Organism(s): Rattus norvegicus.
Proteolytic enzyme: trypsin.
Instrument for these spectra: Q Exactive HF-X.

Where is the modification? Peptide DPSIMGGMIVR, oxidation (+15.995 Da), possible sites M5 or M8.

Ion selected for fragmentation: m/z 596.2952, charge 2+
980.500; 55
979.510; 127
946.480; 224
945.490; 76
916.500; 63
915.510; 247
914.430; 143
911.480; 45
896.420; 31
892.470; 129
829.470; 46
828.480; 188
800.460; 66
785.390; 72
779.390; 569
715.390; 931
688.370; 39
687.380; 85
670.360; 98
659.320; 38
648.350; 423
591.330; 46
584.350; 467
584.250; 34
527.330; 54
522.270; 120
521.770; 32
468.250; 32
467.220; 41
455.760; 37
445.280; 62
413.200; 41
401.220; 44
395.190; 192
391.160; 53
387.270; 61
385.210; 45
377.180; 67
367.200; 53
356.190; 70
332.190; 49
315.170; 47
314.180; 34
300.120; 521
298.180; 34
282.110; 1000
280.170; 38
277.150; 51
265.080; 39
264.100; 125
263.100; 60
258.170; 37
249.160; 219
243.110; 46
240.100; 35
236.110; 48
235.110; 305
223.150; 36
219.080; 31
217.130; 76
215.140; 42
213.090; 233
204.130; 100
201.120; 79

The site is M8, and the peptide is written DPSIMGGM[+15.9949]IVR. Take y5 at 591.330 and y6 at 648.350: this evidence fits M8 and not M5.

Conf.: confident
Fragment ions:
387.27: y3
591.33: y5
648.35: y6
779.39: y7
892.47: y8
979.51: y9
213.09: b2
300.12: b3
413.20: b4
527.33: y5-CH4SO
584.35: y6-CH4SO
715.39: y7-CH4SO
828.48: y8-CH4SO
915.51: y9-CH4SO
282.11: b3-H2O
395.19: b4-H2O
385.21: a4